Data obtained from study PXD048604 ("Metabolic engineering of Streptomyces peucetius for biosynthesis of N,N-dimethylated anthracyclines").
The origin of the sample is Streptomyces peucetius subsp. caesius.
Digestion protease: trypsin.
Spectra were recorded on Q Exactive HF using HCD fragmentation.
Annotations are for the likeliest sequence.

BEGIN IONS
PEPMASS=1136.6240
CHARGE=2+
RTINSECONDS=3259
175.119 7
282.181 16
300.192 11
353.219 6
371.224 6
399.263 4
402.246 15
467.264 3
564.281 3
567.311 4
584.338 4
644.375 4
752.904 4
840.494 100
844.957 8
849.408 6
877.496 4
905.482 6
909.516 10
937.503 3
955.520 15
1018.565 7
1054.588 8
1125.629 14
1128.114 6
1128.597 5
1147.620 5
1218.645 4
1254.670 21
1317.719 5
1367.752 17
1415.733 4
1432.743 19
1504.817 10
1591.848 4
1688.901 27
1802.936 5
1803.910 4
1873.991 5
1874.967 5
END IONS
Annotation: 175.119 is y1, 282.181 is b3-H2O, 300.192 is b3, 399.263 is b4, 402.246 is y4, 564.281 is internal PSHLE, 567.311 is b6-NH3, 584.338 is b6, 644.375 is y6, 752.904 is y14++, 840.494 is y8, 844.957 is y16++, 877.496 is a9, 905.482 is b9, 937.503 is y18++, 955.520 is y9, 1018.565 is b10, 1054.588 is y10, 1125.629 is y11, 1128.114 is parent-NH3++, 1147.620 is b11, 1218.645 is b12, 1254.670 is y12, 1317.719 is b13, 1367.752 is y13, 1415.733 is b14-NH3, 1432.743 is b14, 1504.817 is y14, 1591.848 is y15, 1688.901 is y16, 1802.936 is y17, 1873.991 is y18
Top candidate: VSLVANPSHLEAVDPVLEGVAR - near certain
Chemical formula: C100H166N28O32 | Theoretical neutral mass: 2271.2223 Da | Intensity explained: 89% | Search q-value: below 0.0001 | Observed mass: 2271.233 Da | Order taken from the database: V1-L3, P15-V16, L17-E18, G19-A21